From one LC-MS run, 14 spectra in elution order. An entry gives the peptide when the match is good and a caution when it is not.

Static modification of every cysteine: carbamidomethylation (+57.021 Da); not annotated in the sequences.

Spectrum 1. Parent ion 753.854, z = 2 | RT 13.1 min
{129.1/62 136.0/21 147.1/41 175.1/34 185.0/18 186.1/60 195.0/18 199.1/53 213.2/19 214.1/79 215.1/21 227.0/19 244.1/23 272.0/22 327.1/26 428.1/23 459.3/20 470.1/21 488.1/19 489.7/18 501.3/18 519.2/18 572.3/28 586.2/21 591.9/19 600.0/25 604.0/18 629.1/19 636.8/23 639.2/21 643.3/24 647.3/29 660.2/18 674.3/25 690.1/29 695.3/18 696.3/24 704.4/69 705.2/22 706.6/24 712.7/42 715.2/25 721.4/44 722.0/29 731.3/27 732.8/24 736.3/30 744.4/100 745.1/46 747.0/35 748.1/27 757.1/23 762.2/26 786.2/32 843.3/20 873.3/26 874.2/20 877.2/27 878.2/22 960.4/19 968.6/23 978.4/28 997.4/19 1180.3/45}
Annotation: 744.4: p-H2O++, 214.1: b2+, 186.1: a2+, 1180.3: y11+, 175.1: y1+, 647.3: y12++, 978.4: y9+, 877.2: y8+, 327.1: b3+, 873.3: b9+, 762.2: y7+, 428.1: b4+, 272.0: y2-NH3+, 489.7: y9++, 519.2: y4+
Sequence: NVITTTN(+0.98)GADTENR - confident
Precursor neutral mass: 1505.693 Da

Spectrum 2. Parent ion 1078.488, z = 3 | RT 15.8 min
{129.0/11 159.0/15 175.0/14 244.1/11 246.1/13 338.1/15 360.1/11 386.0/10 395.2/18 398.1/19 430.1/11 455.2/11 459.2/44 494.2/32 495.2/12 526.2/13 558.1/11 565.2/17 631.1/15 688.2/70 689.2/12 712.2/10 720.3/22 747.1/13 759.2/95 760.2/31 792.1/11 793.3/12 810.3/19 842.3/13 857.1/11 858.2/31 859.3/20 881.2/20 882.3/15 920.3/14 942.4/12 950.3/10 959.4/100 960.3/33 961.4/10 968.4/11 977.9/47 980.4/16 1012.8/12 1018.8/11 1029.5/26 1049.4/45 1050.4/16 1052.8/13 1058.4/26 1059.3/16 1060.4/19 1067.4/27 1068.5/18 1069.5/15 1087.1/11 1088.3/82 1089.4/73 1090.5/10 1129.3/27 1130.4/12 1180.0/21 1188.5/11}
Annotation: 959.4: y11+, 759.2: y9+, 1088.3: b25++, 688.2: y8+, 1049.4: y36+++, 459.2: y5+, 960.3: y11+ 13C, 858.2: y10+, 760.2: y9+ 13C, 1029.5: y23++, 1058.4: y12+, 859.3: y10+ 13C, 565.2: y13++, 1059.3: y12+ 13C, 631.1: y7+, 159.0: b2+, 175.0: y1+, 1052.8: b24++, 747.1: b9+, 689.2: y8+ 13C, 1087.1: y24++, 1188.5: b27++, 360.1: y4+
Sequence: SASSTGANAGAGEDGKADAQN(+0.98)GGEAVTVAGGDVGGAR - fairly confident or SASSTGANAGAGEDGKADAQ(+0.98)NGGEAVTVAGGDVGGAR - doubtful
Same sequence; the site is what is uncertain.
Precursor neutral mass: 3232.442 Da

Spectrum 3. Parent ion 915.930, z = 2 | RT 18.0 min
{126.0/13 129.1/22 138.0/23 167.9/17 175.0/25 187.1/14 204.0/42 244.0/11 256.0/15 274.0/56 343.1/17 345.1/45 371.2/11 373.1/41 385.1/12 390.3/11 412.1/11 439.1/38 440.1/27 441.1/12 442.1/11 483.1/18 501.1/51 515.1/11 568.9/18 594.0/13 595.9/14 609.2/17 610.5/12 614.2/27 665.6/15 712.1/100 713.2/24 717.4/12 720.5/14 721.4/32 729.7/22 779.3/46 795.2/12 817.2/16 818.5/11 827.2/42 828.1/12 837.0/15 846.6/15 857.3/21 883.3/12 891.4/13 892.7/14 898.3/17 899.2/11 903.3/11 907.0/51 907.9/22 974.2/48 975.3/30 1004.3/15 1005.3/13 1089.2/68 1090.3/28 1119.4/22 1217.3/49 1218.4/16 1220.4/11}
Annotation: 712.1: y6+, 1089.2: y9+, 274.0: b3+, 907.0: p-H2O++, 501.1: b5+, 1217.3: y10+, 974.2: y8+, 779.3: y13++, 345.1: a4+, 827.2: y7+, 373.1: b4+, 439.1: y3+, 975.3: y8+ 13C, 1090.3: y9+ 13C, 614.2: b6+, 175.0: y1+, 713.2: y6+ 13C, 729.7: y12++, 1119.4: b10+, 857.3: b8+, 483.1: b5-H2O+, 609.2: y10++, 1218.4: y10+ 13C, 665.6: y11++, 1004.3: b9+, 256.0: b3-H2O+, 837.0: y14++, 828.1: y7+ 13C
Sequence: ASDVQIKDFN(+0.98)GTDYTR - fairly confident
Precursor neutral mass: 1829.845 Da

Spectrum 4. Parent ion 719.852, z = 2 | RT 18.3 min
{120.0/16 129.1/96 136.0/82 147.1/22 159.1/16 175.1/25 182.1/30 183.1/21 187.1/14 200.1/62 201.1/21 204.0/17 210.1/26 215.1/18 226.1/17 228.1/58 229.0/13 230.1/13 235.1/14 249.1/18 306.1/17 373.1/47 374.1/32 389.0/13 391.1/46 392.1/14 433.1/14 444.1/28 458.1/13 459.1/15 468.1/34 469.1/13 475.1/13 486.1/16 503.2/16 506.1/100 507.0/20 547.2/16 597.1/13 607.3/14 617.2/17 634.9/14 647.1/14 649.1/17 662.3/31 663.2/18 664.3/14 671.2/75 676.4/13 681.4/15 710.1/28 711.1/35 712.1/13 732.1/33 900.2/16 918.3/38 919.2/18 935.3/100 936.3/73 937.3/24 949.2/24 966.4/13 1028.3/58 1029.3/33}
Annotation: 935.3: y8+, 129.1: y1-H2O+, 136.0: Imm-Y, 936.3: y8+ 13C, 200.1: a2+, 228.1: b2+, 373.1: b3-H2O+, 391.1: b3+, 711.1: p-H2O++, 468.1: y8++, 710.1: y6+, 210.1: b2-H2O+, 147.1: y1+, 204.0: y2+, 547.2: y5+, 486.1: b4-H2O+, 187.1: y2-NH3+, 433.1: y4+, 392.1: b3+ 13C
Sequence: QVYIPQYNNN(+0.98)GK - fairly confident or QVYIPQYNN(+0.98)NGK - doubtful
Same sequence; the site is what is uncertain.
Precursor neutral mass: 1437.689 Da

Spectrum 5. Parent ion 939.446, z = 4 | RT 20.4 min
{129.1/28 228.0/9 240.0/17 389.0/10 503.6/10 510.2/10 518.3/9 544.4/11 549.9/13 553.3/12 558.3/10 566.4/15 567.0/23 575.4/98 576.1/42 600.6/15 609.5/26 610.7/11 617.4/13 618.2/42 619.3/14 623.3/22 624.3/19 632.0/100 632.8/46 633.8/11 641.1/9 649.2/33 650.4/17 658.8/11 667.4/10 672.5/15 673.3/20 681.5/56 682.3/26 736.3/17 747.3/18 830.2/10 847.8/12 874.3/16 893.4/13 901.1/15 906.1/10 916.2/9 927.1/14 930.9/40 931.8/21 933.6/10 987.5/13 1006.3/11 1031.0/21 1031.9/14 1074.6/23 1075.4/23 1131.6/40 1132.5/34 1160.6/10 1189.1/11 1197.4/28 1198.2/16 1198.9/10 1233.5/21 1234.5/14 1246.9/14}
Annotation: 632.0: b11++, 575.4: b10++, 681.5: b12++, 930.9: y17++, 649.2: y5+, 129.1: y1-H2O+, 1197.4: y22++, 1074.6: y20++, 1233.5: y11+, 1031.0: y19++, 736.3: y6+, 240.0: b2-H2O+, 1246.9: y23++, 1234.5: y11+ 13C, 893.4: a8+, 987.5: y18++, 617.4: y11++, 847.8: b15++, 658.8: y18+++, 389.0: y3+, 518.3: b9++
Sequence: KEPSHNNNNNIVMN(+0.98)SSINSGMTHPISSLSPYQNK - doubtful or KEPSHNNNNNIVMNSSINSGMTHPISSLSPYQNK via the M+1 peak - doubtful or KEPSHNNNNN(+0.98)IVMNSSINSGMTHPISSLSPYQNK - doubtful
Precursor neutral mass: 3753.755 Da

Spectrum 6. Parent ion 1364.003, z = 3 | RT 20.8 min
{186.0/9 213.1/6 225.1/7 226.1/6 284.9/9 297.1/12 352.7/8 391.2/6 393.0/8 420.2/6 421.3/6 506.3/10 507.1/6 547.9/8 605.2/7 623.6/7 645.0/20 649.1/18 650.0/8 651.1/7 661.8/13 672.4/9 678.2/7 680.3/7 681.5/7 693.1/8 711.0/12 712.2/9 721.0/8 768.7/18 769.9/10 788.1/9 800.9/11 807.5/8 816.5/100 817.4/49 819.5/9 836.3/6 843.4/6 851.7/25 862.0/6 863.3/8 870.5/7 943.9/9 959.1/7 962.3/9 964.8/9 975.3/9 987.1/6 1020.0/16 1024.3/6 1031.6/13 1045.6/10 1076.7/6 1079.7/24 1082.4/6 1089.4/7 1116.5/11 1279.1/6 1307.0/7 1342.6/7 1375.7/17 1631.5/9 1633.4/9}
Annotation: 816.5: y16++, 649.1: b6+, 1375.7: b27++, 297.1: y5++, 506.3: y4+, 964.8: y19++, 819.5: y8-NH3+, 672.4: b13++, 721.0: b14++, 650.0: b6+ 13C, 680.3: y6+, 225.1: b2+, 836.3: y8+, 843.4: b9-NH3+, 391.2: y3-H2O+
Sequence: HSPAQQPGGNQQLPPPPQQSSPQAPPPQGYGVGVSSPYAR via the M+1 peak - leaning or HSPAQQPGGN(+0.98)QQLPPPPQQSSPQAPPPQGYGVGVSSPYAR - doubtful
A deamidated peptide is hard to tell from a heavier isotope of the unmodified one.
Precursor neutral mass: 4088.987 Da (M+1 peak)

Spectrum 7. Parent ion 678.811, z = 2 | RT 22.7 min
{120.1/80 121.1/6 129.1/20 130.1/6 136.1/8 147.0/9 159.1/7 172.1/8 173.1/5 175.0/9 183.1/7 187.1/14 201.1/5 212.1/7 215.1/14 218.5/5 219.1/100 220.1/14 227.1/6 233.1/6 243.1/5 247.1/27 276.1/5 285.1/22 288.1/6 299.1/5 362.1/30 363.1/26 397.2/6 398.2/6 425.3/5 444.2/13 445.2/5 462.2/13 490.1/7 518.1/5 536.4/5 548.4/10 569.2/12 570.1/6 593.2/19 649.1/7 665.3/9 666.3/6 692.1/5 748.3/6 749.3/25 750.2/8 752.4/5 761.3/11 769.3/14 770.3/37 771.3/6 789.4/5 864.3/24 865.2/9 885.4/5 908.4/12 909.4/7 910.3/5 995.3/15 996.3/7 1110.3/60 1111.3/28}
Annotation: 219.1: a2+, 1110.3: y10+, 362.1: b3+, 1111.3: y10+ 13C, 247.1: b2+, 363.1: y3+, 749.3: y7+, 864.3: y8+, 129.1: y1-H2O+, 593.2: y5+, 995.3: y9+, 462.2: y4+, 444.2: y4-H2O+, 147.0: y1+, 865.2: y8+ 13C, 665.3: b6+, 750.2: y7+ 13C, 996.3: y9+ 13C, 276.1: y2+
Sequence: FVDMN(+0.98)GVMVSEK - confident
Precursor neutral mass: 1355.607 Da

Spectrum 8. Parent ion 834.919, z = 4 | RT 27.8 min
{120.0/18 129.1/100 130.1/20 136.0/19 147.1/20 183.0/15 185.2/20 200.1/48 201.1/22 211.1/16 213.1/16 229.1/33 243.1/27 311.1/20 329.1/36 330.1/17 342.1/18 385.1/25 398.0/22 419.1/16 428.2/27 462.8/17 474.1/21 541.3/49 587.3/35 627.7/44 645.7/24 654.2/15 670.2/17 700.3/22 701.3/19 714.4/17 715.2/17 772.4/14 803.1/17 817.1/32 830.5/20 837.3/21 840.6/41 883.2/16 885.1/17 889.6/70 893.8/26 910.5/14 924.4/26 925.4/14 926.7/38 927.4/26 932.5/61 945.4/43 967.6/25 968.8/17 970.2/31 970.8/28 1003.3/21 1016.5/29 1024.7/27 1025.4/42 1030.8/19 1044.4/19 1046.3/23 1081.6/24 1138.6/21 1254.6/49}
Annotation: 129.1: y1-H2O+, 889.6: y24+++, 932.5: y25+++, 541.3: b5+, 200.1: b2+, 945.4: b17-H2O++, 1025.4: y18++, 840.6: y23+++, 329.1: b3+, 587.3: y5+, 229.1: y2-NH3+, 970.2: y26+++, 428.2: b4+, 924.4: y8+, 893.8: y16++, 967.6: y17++, 1081.6: y19++, 1046.3: y28+++, 700.3: y6+, 837.3: y7+, 1003.3: y27+++, 474.1: y4+, 1138.6: y20++, 830.5: p-H2O++++, 311.1: b3-H2O+, 147.1: y1+, 136.0: Imm-Y, 342.1: y3-H2O+, 120.0: Imm-F, 670.2: b6+, 462.8: y8++, 885.1: y16-H2O++, 183.0: b2-NH3+, 772.4: y14++, 925.4: y8+ 13C
Sequence: AKEVIEFGGENIDFDKDGYNGLSHLINNVK via the M+1 peak - confident
Precursor neutral mass: 3335.647 Da (M+1 peak)

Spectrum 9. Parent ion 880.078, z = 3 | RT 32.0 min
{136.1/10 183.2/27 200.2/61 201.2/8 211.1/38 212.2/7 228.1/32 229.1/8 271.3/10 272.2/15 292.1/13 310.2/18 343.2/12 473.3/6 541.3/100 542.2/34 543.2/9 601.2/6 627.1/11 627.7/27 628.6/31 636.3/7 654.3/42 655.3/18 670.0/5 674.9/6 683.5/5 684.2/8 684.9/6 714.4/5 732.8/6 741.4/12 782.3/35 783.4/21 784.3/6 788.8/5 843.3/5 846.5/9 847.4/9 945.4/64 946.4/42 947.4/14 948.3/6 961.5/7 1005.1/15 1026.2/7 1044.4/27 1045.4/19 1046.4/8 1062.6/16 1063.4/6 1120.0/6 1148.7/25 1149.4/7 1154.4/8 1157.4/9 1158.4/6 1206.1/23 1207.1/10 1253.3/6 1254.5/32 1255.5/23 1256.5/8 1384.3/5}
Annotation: none made
Sequence: unidentified
Precursor neutral mass: 2637.212 Da

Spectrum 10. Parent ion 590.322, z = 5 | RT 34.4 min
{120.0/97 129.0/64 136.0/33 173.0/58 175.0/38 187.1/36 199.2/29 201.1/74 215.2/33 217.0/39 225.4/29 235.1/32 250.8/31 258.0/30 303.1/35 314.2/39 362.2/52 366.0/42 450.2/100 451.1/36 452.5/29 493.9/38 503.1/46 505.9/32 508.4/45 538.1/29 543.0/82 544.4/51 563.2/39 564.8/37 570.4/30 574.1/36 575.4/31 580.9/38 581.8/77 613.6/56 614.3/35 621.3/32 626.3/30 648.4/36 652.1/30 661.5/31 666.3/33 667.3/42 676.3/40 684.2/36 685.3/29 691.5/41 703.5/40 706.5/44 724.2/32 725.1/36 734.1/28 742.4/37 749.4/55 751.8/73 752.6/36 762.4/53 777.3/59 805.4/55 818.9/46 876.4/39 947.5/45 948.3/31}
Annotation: 450.2: y3+, 120.0: Imm-F, 777.3: y6+, 805.4: y14++, 762.4: b13++, 818.9: b14++, 947.5: y8+, 366.0: b3+, 676.3: y5+, 563.2: y4+, 876.4: y7+, 175.0: y1+, 451.1: y3+ 13C, 303.1: y2+, 948.3: y8+ 13C, 225.4: y3++
Sequence: DLHQACIDHFTGQLLLHAVTLIFKR via the M+1 peak - confident
Precursor neutral mass: 2946.574 Da (M+1 peak)

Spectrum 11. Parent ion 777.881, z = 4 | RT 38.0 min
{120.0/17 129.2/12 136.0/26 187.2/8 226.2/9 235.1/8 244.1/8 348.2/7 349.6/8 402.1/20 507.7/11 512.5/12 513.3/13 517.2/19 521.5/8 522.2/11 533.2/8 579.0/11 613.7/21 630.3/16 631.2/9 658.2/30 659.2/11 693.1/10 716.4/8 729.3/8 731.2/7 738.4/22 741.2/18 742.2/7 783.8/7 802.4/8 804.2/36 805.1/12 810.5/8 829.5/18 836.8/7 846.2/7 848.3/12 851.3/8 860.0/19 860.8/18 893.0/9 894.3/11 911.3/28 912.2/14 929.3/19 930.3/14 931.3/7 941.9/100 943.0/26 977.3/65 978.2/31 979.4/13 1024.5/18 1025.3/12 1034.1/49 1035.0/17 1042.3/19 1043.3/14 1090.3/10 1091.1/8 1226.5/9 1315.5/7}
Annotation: 941.9: y15++, 977.3: y16++, 1034.1: y17++, 804.2: y13++, 658.2: y11++, 911.3: b8-H2O+, 136.0: Imm-Y, 738.4: y12++, 613.7: b11++, 402.1: y3+, 517.2: y4+, 929.3: b8+, 1042.3: b9+, 1024.5: b9-H2O+, 741.2: b6+, 120.0: Imm-F, 630.3: y5+, 912.2: b8-H2O+ 13C, 1043.3: b9+ 13C, 930.3: b8+ 13C, 1025.3: b9-H2O+ 13C, 522.2: b9++, 1090.3: y9+ or y18++, 1226.5: b11+, 851.3: y14-H2O++, 846.2: y7+, 1315.5: y11+
Sequence: FEHVDISTIIAYLMCPKDESEIN(+0.98)NIR - fairly confident
Precursor neutral mass: 3107.495 Da

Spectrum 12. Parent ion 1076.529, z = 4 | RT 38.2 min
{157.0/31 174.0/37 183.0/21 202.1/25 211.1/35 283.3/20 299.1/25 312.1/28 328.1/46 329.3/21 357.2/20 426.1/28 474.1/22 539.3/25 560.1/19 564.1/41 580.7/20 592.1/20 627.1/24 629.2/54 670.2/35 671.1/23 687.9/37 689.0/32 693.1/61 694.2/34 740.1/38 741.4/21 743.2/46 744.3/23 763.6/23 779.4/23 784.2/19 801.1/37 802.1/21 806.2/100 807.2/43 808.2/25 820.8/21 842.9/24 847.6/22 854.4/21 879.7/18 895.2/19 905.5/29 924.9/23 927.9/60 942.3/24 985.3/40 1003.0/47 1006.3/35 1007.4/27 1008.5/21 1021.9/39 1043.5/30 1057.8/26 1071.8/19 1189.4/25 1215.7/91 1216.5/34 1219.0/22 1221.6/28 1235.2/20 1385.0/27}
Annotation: 806.2: y6+, 693.1: y5+, 807.2: y6+ 13C, 564.1: y4+, 740.1: b7+, 174.0: a2+, 1006.3: y8+, 694.2: y5+ 13C, 157.0: y1-H2O+, 1007.4: y8+ 13C, 539.3: y9++, 299.1: b3+, 627.1: b6+
Sequence: NSPLTNIMMSELNELLPEDKGHNFLDLGTATVLENQM(+15.99)R via the M+2 peak - leaning
Precursor neutral mass: 4302.087 Da (M+2 peak)

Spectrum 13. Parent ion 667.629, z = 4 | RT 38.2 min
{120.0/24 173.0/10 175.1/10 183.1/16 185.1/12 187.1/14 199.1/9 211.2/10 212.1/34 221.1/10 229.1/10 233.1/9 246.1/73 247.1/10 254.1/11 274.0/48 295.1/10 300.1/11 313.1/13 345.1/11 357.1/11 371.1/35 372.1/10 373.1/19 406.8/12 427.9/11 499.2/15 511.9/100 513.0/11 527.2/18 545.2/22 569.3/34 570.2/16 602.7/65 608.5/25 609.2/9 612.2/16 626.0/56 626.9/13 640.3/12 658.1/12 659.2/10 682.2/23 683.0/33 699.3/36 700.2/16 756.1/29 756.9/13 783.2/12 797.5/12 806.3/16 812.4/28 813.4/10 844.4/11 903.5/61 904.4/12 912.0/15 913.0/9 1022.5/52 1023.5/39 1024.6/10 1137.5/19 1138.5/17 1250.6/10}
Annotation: 511.9: y9++, 246.1: a2+, 626.0: y11++, 1022.5: y9+, 274.0: y2+ or b2+, 1023.5: y9+ 13C, 699.3: y6+, 371.1: y3+, 569.3: y10++, 756.1: y13++, 812.4: y7+, 608.5: y16+++, 120.0: Imm-F, 545.2: b5+, 1137.5: y10+, 373.1: b3+, 527.2: b5-H2O+, 1138.5: y10+ 13C, 700.2: y6+ 13C, 806.3: y14++, 612.2: y5+, 912.0: y16++, 499.2: y4+, 658.1: b6+, 797.5: y14-H2O++, 406.8: y7++, 844.4: b8+, 345.1: a3+, 813.4: y7+ 13C, 372.1: y3+ 13C, 1250.6: y11+, 175.1: y1+
Sequence: CIVTALADPNTFLLDPLLSLKPVR via the M+1 peak - confident
Precursor neutral mass: 2666.487 Da (M+1 peak)

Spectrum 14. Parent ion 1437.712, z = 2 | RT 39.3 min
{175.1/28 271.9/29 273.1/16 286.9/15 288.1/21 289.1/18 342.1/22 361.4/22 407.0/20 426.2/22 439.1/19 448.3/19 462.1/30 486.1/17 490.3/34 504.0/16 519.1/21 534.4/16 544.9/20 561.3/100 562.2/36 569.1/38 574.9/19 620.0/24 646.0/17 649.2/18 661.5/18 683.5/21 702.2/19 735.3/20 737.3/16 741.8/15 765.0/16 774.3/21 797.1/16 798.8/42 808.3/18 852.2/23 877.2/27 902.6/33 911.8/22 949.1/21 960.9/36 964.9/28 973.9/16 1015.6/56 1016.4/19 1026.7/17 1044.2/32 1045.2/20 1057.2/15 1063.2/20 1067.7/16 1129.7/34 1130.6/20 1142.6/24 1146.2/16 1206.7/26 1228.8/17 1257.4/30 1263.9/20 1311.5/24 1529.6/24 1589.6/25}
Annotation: 561.3: y5+, 1015.6: y9+, 562.2: y5+ 13C, 490.3: y4+, 902.6: y8+, 1044.2: b9-H2O+, 1257.4: y11+, 462.1: b4+, 175.1: y1+, 1206.7: y22++, 288.1: y2+, 949.1: b8+, 774.3: y7+, 735.3: a7+, 1045.2: b9-H2O+ 13C
Sequence: TACEDGEWLNGLQAALELQNVATTLR via the M+1 peak - fairly confident
Precursor neutral mass: 2873.409 Da (M+1 peak)

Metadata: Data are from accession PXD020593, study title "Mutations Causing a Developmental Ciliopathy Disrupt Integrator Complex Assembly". Organisms in this study: Drosophila melanogaster and Homo sapiens. Conditions of this sample: strain: S2. Protein cleavage by trypsin. Source instrument: Orbitrap Fusion. Expect fragment mass errors of up to 0.5 m/z.